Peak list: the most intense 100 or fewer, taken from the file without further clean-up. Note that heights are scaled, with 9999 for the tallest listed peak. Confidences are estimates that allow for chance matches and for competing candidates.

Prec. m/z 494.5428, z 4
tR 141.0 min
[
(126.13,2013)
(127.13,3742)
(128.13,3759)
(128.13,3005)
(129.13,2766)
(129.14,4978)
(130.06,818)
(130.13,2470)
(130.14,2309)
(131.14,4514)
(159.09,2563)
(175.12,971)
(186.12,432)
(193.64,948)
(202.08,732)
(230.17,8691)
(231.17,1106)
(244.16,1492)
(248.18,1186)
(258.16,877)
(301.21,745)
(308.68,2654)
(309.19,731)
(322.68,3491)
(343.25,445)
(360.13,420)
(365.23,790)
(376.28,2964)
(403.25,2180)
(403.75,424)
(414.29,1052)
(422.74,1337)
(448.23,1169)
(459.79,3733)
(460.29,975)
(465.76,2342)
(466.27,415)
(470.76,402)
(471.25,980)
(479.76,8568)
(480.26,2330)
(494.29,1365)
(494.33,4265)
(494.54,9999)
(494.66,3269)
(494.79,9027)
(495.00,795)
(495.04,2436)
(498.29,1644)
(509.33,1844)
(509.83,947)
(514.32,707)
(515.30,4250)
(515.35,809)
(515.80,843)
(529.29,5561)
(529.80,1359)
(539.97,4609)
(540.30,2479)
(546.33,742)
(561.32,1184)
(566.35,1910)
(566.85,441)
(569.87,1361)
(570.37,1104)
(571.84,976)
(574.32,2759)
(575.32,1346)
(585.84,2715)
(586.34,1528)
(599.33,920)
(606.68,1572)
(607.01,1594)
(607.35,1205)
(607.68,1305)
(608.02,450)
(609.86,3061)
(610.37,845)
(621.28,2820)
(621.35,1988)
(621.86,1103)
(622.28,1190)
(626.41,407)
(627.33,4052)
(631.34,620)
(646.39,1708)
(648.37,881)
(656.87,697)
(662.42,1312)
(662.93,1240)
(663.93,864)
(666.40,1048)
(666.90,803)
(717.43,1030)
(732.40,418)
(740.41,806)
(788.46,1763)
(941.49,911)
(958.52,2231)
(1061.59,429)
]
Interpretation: [+229.1629]-REELSNVLAAMRK[+229.1629]
Probability correct: 99%
Bond coverage: 11 of 12 | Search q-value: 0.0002 | Species: Homo sapiens | Neutral mass: 1974.142 Da | Order taken from the database: M11-R12
Ion assignments:
126.13 reporter
127.13 reporter
128.13 reporter
128.13 reporter
129.13 reporter
129.14 reporter
130.13 reporter
130.14 reporter
131.14 reporter
193.64 b1^2
202.08 internal SN
230.17 whole tag
231.17 whole tag M+1
258.16 b2^2
322.68 b3^2
376.28 y1
403.25 y5^2
403.75 y5^2 M+1
422.74 b5^2
459.79 y6^2
460.29 y6^2 M+1
470.76 b6-18^2
471.25 b6-17^2
479.76 b6^2
480.26 b6^2 M+1
494.54 precursor^4
494.79 precursor^4 M+1
495.04 precursor^4 M+2
498.29 b2-17
509.33 y7^2
509.83 y7^2 M+1
515.35 y2-17
529.29 b7^2
529.80 b7^2 M+1
566.35 y8^2
566.85 y8^2 M+1
585.84 b8^2
586.34 b8^2 M+1
609.86 y9^2
610.37 y9^2 M+1
621.35 b9^2
621.86 b9^2 M+1
627.33 b3-17
646.39 y3-17
648.37 b10-17^2
656.87 b10^2
666.40 y10^2
666.90 y10^2 M+1
717.43 y4-17
740.41 b4-17
788.46 y5-17
941.49 b6-17
958.52 b6

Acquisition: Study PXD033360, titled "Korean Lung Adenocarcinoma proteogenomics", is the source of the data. Material from Homo sapiens was analysed. The sample: material: lung tissue; clinical group: never-smoker lung adenocarcinoma without EGFR or ALK alteration; extract: tryptic peptides, high-pH reversed-phase fraction, global proteome; fraction: 19. Proteolysis was carried out with trypsin. Spectra from Q Exactive, fragmentation method HCD.